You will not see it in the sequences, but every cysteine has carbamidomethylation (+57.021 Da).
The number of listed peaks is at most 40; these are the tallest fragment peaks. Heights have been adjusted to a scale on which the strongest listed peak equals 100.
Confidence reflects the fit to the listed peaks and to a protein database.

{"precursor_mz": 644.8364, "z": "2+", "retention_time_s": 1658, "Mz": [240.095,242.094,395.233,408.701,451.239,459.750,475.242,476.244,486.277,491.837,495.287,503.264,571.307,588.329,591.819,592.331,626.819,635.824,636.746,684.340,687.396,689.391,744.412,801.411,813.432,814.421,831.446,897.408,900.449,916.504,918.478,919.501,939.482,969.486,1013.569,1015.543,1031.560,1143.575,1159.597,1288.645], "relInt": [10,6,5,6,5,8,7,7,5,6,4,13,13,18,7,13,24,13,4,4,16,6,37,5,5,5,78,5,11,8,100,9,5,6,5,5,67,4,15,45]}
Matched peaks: 918.478 y8 | 831.446 y7 | 1031.560 y9 | 744.412 y6 | 588.329 y4 | 687.396 y5 | 635.824 parent-18^2+ | 571.307 y4-17 | 240.095 b2-18 | 459.750 y8^2+ | 475.242 y3 | 1013.569 y9-18 | 451.239 y8-17^2+ | 814.421 b8 | 813.432 y7-18
Sequence: EQLSSGVLYHR
P(correct): 99%
Molecular formula: C56H89N17O18 | Calculated mass: 1287.6571 Da | Precursor mass error: +0.9 ppm | Intensity explained: 63% | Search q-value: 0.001

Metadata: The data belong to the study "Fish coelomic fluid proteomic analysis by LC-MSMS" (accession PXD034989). Proteins were proteolysed with trypsin. Instrument = timsTOF Pro.